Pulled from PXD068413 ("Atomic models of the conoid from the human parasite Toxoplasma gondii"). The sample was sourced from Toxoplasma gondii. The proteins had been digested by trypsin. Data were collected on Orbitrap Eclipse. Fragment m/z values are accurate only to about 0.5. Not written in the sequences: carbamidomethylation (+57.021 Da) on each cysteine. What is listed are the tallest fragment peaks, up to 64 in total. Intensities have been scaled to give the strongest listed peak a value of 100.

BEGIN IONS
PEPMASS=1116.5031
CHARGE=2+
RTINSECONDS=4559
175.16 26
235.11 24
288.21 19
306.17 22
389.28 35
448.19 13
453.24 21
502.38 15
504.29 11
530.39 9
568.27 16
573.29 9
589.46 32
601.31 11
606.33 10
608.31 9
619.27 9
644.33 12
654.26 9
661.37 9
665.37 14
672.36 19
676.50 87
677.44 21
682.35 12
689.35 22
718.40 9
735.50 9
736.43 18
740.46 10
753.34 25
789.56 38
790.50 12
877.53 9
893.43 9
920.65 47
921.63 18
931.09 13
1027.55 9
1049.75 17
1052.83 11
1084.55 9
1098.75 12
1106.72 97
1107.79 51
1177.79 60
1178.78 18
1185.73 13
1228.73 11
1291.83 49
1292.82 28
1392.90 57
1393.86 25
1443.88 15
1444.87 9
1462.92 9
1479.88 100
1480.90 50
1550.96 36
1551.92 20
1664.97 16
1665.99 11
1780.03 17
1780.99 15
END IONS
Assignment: M[+15.9949]SAM[+15.9949]DNASTNAGEMISSLTLR, probability 99%
Monoisotopic mass: 2230.9868 Da | Matched intensity: 77% | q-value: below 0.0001 | Precursor neutral mass: 2230.992 Da | Order not fixed by the main ion series: M1-S2, T19-L20
Ion assignments: 175.16 y1, 235.11 b2, 288.21 b3-18 or y2, 306.17 b3, 389.28 y3, 453.24 b4, 502.38 y4, 568.27 b5, 589.46 y5, 654.26 a6, 665.37 b6-17, 676.50 y6, 677.44 y6 13C, 682.35 b6, 736.43 b7-17, 740.46 y14^2, 753.34 b7, 789.56 y7, 790.50 y7 13C, 920.65 y8, 921.63 y8 13C, 1049.75 y9, 1106.72 y10, 1177.79 y11, 1178.78 y11 13C, 1291.83 y12, 1292.82 y12 13C, 1392.90 y13, 1393.86 y13 13C, 1479.88 y14, 1480.90 y14 13C, 1550.96 y15, 1551.92 y15 13C, 1664.97 y16, 1665.99 y16 13C, 1780.03 y17, 1780.99 y17 13C